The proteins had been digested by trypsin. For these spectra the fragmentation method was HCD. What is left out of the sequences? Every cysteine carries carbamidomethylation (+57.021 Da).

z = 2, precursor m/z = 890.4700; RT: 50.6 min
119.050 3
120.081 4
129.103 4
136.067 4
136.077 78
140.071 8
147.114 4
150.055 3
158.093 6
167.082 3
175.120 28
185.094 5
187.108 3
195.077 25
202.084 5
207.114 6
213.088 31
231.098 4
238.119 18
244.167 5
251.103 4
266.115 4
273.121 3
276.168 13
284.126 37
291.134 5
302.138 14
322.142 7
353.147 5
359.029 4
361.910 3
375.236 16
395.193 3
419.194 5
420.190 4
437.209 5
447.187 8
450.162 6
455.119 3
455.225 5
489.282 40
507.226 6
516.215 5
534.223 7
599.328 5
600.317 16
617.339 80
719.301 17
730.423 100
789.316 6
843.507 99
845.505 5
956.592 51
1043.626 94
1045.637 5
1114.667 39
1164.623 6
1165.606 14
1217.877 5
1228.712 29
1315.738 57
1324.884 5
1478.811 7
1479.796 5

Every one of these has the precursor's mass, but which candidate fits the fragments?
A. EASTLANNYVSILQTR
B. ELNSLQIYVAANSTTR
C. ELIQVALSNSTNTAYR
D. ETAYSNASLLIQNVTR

D: ETAYSNASLLIQNVTR. b and y ions that find a matching peak: 2 for A, 2 for B, 2 for C and 15 for D.

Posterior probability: 0.99
Peak assignments: 136.077: imm Y | 158.093: y(1)-17 | 175.120: y(1) | 202.084: internal-SN | 213.088: b(2)-18 | 231.098: b(2) | 251.103: internal-YS | 273.121: internal-SNA | 276.168: y(2) | 284.126: b(3)-18 | 302.138: b(3) | 322.142: internal-AYS | 375.236: y(3) | 447.187: b(4)-18 | 489.282: y(4) | 534.223: b(5)-18 | 599.328: y(5)-18 | 600.317: y(5)-17 | 617.339: y(5) | 719.301: b(7)-18 | 730.423: y(6) | 843.507: y(7) | 956.592: y(8) | 1043.626: y(9) | 1114.667: y(10) | 1228.712: y(11) | 1315.738: y(12) | 1478.811: y(13)